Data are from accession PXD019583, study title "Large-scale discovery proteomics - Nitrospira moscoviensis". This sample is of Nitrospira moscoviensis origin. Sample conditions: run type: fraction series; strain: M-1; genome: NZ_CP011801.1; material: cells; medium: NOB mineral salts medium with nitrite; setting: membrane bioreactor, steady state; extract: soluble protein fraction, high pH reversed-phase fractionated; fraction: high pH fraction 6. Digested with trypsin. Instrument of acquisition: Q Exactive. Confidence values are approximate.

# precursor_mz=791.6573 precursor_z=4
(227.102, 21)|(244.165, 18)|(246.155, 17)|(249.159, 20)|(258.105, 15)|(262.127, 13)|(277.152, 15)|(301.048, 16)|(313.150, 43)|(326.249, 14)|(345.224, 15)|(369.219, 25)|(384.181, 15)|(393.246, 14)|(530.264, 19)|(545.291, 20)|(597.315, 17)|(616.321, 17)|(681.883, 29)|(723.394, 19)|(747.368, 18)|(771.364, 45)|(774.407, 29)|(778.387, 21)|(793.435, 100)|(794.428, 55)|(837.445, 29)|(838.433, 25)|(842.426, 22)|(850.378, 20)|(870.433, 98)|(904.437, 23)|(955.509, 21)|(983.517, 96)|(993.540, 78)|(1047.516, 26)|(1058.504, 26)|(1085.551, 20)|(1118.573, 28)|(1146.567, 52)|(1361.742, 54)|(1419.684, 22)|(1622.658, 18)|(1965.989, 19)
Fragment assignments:
- 793.435: y7
- 870.433: b8
- 983.517: b9
- 993.540: y9
- 1361.742: y13
- 1146.567: b10
- 771.364: b7
- 313.150: int PNT
- 837.445: y16²⁺
- 842.426: b15-H2O²⁺
- 1419.684: b12
- 249.159: int LY-CO
- 723.394: y14-NH3²⁺
- 597.315: y5
- 246.155: y2
- 277.152: int LY
- 345.224: y3
Match: VREDEAAVLYLC[Carbamidomethyl]APNTPTGISIPVHDVAR
Certainty: 0.90
Could also be: nothing close
Modifications: carbamidomethylation on C12 | Calculated mass: 3162.6132 Da | Intensity explained: 56% | Cleavages seen: 12 of 28 | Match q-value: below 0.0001 | Protein: Aminotransferase (NITMOv2_1610, A0A0K2GAZ4) | Taxon: Nitrospira moscoviensis | Neutral mass: 3162.600 Da